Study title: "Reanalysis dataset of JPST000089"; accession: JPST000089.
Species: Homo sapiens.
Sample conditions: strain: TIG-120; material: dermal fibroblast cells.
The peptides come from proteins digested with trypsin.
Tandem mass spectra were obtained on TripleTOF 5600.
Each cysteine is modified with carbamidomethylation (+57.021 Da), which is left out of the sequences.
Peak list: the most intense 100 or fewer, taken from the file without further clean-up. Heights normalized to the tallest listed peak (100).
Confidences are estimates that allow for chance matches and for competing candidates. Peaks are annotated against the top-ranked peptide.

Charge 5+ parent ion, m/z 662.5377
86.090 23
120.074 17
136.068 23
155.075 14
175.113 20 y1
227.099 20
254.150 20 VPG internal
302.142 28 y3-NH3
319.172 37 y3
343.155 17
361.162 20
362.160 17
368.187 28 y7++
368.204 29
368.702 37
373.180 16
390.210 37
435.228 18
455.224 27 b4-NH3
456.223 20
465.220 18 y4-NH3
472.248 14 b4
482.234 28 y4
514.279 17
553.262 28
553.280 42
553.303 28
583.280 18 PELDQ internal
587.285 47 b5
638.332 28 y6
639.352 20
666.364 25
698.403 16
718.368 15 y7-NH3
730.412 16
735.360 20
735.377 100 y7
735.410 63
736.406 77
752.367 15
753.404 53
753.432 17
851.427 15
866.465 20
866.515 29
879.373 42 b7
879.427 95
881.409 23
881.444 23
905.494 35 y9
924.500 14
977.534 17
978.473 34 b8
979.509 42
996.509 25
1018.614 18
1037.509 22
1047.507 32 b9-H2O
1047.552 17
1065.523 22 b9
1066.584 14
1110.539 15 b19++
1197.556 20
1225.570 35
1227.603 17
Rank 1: SLRDDYEVSCPELDQLVEAALAVPGVYGSR
Conf.: very likely, 90%
Other candidates: none
Mods: only the fixed ones; Formula: C143H226N38O50S; Theoretical neutral mass: 3307.6031 Da; Mass error: +14.8 ppm; Explained intensity: 34%; Bonds covered: 12 of 29; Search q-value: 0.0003; Protein: Galactokinase (GALK1, P51570); Species: Homo sapiens; Observed mass: 3307.652 Da; Stretches of unproven order: S1-D4, Y6-E7, C10-A19, A20-L21, A22-V23, G25-V26, G28-S29